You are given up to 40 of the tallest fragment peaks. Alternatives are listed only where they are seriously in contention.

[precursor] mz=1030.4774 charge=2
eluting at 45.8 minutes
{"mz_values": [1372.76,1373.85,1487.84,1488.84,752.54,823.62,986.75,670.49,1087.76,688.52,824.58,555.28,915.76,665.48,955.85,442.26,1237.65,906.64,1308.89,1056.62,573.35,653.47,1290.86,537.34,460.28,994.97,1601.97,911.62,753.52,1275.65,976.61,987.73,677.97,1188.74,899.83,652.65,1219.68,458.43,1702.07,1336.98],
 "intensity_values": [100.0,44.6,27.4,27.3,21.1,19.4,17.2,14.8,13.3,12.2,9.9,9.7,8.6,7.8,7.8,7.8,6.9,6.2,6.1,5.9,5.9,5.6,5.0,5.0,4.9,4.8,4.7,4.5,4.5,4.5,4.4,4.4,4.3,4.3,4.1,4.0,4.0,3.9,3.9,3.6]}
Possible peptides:
1) TEQTLDPSTTYASTNFQR - very strong, 99%
Elemental formula: C87H134N24O34 | Calculated mass: 2058.9494 Da | Mass error: -4.5 ppm | Bonds covered: 12 of 17 | Measured neutral mass: 2058.940 Da | Residues the ladder does not order: T1-E2, T14-R18
Assignments: 665.48 is y5+, 752.54 is y6+, 823.62 is y7+, 986.75 is y8+, 1087.76 is y9+, 1188.74 is y10+, 1275.65 is y11+, 1372.76 is y12+, 1487.84 is y13+, 1702.07 is y15+, 915.76 is y16++, 460.28 is b4+, 573.35 is b5+, 688.52 is b6+, 1237.65 is b11+, 1308.89 is b12+, 677.97 is y12-H2O++, 906.64 is y16-H2O++, 442.26 is b4-H2O+, 555.28 is b5-H2O+, 670.49 is b6-H2O+, 1056.62 is b10-H2O+, 1219.68 is b11-H2O+, 1290.86 is b12-H2O+, 753.52 is y6+ 13C, 824.58 is y7+ 13C, 987.73 is y8+ 13C, 1373.85 is y12+ 13C, 1488.84 is y13+ 13C

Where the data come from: Taxonomy: Drosophila melanogaster. Experimental condition: strain: S2; material: cells, immunoprecipitated gel band. Enzyme: trypsin. Which instrument and fragmentation? LTQ Orbitrap Elite and CID. Expect fragment mass errors of up to 0.5 m/z.